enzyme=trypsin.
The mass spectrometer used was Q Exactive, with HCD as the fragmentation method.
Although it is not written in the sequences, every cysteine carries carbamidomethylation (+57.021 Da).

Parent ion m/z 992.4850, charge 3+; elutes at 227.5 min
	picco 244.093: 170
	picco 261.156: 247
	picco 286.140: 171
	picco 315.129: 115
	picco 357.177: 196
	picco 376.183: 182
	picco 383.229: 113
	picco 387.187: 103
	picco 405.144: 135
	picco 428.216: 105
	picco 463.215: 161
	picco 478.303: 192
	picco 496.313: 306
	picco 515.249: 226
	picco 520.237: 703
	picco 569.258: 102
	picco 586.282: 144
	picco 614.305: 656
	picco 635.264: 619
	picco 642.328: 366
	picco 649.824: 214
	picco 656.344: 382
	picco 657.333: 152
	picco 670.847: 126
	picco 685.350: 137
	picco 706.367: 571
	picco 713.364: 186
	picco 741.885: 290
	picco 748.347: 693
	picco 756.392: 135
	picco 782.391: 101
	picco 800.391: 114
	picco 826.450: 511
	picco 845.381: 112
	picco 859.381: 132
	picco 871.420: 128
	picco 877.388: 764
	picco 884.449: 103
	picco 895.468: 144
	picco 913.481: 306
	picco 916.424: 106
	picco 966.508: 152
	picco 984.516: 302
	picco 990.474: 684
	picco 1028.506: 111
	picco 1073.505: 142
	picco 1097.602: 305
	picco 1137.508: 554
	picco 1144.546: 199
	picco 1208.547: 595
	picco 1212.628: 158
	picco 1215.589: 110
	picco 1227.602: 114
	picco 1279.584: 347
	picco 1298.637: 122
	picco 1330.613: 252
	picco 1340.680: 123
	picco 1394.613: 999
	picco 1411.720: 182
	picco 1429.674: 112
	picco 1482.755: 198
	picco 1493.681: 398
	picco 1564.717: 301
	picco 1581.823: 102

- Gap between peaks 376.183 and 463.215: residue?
  It works out to 87.032, which fits serine (S) (residue mass 87.032).

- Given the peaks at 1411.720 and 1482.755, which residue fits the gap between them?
  The gap amounts to 71.035; the matching residue is alanine (A) at residue mass 71.037.

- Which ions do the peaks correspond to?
  261.156: y2, 376.183: y3, 463.215: y4, 520.237: y5, 635.264: y6, 748.347: y7, 877.388: y8, 990.474: y9, 1137.508: y10, 569.258: y10++, 1208.547: y11, 1279.584: y12, 1394.613: y13, 1493.681: y14, 1564.717: y15, 383.229: b4, 496.313: b5, 656.344: b6, 713.364: b7, 826.450: b8, 913.481: b9, 984.516: b10, 1097.602: b11, 1212.628: b12, 1340.680: b13, 1411.720: b14, 1482.755: b15, 1581.823: b16, 859.381: y8-H2O, 1073.505: y10-CH4SO, 1144.546: y11-CH4SO, 1215.589: y12-CH4SO, 1330.613: y13-CH4SO, 1429.674: y14-CH4SO, 478.303: b5-H2O, 895.468: b9-H2O, 966.508: b10-H2O, 244.093: int DQ, 286.140: int AVD, 315.129: int DQA, 357.177: int LDQ, 387.187: int SALD, 405.144: int DAAM[Oxidation], 428.216: int ALDQ, 642.328: int PTLCGL

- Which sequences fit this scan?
  IAPTLCGLSALDQAAVDAAM[Oxidation]LELDGSDNK (near certain)